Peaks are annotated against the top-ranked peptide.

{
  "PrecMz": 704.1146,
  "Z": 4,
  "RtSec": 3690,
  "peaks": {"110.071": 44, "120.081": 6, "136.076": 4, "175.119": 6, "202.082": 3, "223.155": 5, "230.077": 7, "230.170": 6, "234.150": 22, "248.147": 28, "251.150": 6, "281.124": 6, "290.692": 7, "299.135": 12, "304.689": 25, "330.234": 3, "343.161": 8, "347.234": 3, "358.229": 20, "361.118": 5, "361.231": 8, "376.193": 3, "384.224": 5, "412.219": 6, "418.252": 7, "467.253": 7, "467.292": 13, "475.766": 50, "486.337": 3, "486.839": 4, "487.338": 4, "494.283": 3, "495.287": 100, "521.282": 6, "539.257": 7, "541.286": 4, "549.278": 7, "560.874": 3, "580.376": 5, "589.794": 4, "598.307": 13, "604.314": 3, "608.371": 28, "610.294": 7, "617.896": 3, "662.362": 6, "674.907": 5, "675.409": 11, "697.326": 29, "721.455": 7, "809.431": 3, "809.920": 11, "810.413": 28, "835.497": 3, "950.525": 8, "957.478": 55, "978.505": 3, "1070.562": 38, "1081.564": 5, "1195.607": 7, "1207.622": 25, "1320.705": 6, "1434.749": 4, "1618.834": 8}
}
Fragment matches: y1 +R at 175.119; y3 +NS at 376.193; y4 +Y at 539.257; y5 +A at 610.294; y6 +S at 697.326; y7 +I at 810.413; y8 +F at 957.478; y9 +L at 1070.562; y10 +H at 1207.622; y10(2+) at 604.314; y11 +L at 1320.705; y12 +N at 1434.749; y14 +PS at 1618.834; y14(2+) at 809.920; b1 +[+229.1629]-Q at 358.229; b2 +H at 495.287; b2(2+) at 248.147; b3 +I at 608.371; b3(2+) at 304.689; b4 +L at 721.455; b4(2+) at 361.231; b5 +N at 835.497; b5(2+) at 418.252; b6 +D at 950.525; b6(2+) at 475.766; b7 +M at 1081.564; b7(2+) at 541.286; b8 +N at 1195.607; b8(2+) at 598.307; b6-NH3(2+) at 467.253; b8-NH3(2+) at 589.794; a1 at 330.234; a2 at 467.292; a3 at 580.376; int(SN) at 202.082; int(HI-CO) at 223.155; int(ND) at 230.077; int(HI) at 251.150; int(NPS-H2O) at 281.124; int(NPS) at 299.135; int(LND) at 343.161; int(NDM) at 361.118; int(PSNL) at 412.219; int(PSNLH) at 549.278; int(PSNLHL) at 662.362; imm(H) at 110.071; imm(F) at 120.081; imm(Y) at 136.076; cleaved tag at 230.170
Sequences that fit:
1. [+229.1629]-QHILNDMNPSNLHLFISAYNSR	99%
Mass error: +0.4 ppm; Intensity explained: 89%; Bond coverage: 19 of 21; Species: Mus musculus; Neutral mass: 2812.429 Da; Order not shown by the fragments: P9-S10, N20-S21

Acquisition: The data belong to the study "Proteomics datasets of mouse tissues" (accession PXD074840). Sampled organism(s): Mus musculus. Conditions of this sample: strain: C57BL/6N; sex: male and female mixed in TMT set. Protein digestion was performed with trypsin. Fragment spectra were generated by HCD and measured on Orbitrap Exploris 240.